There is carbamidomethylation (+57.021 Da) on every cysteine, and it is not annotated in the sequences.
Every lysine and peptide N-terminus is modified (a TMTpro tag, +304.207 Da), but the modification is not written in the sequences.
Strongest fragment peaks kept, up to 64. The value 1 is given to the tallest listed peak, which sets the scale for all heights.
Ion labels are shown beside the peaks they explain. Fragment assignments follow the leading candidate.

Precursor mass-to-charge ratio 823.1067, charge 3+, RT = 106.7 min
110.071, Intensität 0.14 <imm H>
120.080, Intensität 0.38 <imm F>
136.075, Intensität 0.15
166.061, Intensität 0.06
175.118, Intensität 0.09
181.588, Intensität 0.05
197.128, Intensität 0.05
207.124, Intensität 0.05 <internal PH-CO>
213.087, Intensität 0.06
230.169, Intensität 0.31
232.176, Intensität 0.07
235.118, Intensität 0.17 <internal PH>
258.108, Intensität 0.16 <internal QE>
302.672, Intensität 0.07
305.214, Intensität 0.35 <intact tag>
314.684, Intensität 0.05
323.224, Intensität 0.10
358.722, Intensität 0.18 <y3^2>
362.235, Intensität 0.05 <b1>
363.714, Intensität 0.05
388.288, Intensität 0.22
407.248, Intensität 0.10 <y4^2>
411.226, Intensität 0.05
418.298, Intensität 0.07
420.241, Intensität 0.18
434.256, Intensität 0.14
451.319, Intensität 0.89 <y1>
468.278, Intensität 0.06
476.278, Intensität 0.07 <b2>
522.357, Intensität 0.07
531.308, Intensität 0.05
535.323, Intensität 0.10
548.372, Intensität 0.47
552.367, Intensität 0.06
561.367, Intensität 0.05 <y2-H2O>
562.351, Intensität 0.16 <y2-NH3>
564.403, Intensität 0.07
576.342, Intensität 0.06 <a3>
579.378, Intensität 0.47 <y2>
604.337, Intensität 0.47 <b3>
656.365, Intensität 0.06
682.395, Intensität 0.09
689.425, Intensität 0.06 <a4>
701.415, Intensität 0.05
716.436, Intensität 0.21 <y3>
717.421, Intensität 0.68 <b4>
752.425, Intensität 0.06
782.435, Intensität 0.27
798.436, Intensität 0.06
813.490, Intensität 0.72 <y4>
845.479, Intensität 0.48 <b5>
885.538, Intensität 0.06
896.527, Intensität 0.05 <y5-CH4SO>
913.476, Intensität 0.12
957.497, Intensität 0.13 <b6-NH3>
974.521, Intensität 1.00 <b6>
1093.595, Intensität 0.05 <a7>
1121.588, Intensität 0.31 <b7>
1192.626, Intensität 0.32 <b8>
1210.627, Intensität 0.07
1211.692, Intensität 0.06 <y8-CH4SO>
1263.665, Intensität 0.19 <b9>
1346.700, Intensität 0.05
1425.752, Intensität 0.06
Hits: {"GNQLQEFAAMLM(+15.99)PHQK": 0.55, "GNQLQEFAAM(+15.99)LMPHQK": 0.45}
Protein's organism: Mus musculus
Measured neutral mass: 2466.298 Da

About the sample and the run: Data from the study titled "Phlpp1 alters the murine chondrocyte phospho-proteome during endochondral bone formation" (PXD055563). Derived from Mus musculus. The sample: material: chondrocytes; extract: total protein (unenriched); fraction: 04. The sample was digested using trypsin. The peptides were measured on Orbitrap Fusion Lumos.